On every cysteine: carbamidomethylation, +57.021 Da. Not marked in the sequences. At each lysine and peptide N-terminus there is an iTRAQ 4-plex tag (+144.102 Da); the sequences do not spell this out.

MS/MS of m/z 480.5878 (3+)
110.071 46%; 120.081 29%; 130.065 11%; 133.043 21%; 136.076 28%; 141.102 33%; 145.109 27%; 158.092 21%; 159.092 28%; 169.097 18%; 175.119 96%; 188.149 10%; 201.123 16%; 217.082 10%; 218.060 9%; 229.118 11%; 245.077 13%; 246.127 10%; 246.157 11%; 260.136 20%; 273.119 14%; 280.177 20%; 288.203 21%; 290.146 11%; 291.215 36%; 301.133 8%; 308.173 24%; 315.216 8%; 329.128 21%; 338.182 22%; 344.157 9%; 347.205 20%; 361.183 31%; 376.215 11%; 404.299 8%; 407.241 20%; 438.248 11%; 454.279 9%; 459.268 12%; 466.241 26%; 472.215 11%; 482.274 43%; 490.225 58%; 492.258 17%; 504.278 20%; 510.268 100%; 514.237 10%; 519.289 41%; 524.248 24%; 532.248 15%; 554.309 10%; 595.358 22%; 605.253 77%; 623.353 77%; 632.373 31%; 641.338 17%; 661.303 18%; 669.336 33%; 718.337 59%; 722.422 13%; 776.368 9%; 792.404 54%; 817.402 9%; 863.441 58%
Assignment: TTYLVLDEADR
How sure: almost certain, 99%
Not ruled out: -
Formula: C60[13C]3H102N15[15N]O22 | Theoretical neutral mass: 1438.7426 Da | Precursor mass error: -0.7 ppm | Intensity explained: 49% | Bond coverage: 10 of 10 | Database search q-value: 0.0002 | Neutral mass: 1438.742 Da | Stretches of unproven order: none
Ion assignments: y1 175.119; y2 290.146; y3 361.183; y4 490.225; y5 605.253; y6 718.337; y7 817.402; b1 246.157; b2 347.205; b3 510.268; b4 623.353; b5 722.422; y1-NH3 158.092; y2-NH3 273.119; y3-NH3 344.157; y4-H2O 472.215; b3-H2O 492.258; a3 482.274; a4 595.358; internal-LD-CO 201.123; internal-DE-CO 217.082; internal-LD 229.118; internal-DE 245.077; imm(Y) 136.076; tag ion 145.109

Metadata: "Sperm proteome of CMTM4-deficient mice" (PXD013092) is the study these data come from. Organism of origin: Mus musculus. Sample details: material: sperm; itraq mix: Cmtm4 knockout and wild type. Proteolysis was carried out with trypsin. Instrument used: Q Exactive.